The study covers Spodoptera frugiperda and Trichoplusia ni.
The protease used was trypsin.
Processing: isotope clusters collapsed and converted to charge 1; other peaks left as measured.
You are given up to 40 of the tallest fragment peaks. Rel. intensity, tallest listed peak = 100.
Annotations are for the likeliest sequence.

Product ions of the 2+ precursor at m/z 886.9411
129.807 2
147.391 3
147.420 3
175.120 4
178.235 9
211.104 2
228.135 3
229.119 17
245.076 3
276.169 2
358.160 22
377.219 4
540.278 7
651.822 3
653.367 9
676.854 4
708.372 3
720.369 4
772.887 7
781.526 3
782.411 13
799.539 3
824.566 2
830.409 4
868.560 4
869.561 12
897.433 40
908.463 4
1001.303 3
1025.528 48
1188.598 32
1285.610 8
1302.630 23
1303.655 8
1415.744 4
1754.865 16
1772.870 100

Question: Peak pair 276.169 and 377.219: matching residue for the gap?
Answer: The peaks are 101.050 apart, matching threonine (T) with residue mass 101.048.

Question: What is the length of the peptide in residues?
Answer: 14 residues long.

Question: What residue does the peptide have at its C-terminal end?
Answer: R = arginine.

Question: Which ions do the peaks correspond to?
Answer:
175.120,y1
211.104,b2-H2O
228.135,LN internal
229.119,b2
245.076,DE internal
276.169,y2
358.160,b3
377.219,y3
540.278,y4
651.822,y10 2+
653.367,y5
708.372,y11 2+
772.887,y12 2+
782.411,y6
830.409,y13 2+
897.433,y7
1025.528,y8
1188.598,y9
1285.610,y10-NH3
1302.630,y10
1415.744,y11
1772.870,prec

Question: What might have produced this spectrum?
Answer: LDELNYKDELYTTR
Reliability: very strong, 99%
Close rivals: none in contention

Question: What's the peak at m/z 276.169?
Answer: The m/z 276.169 peak is y2, meaning the last 2 residues (TR), charge 1+.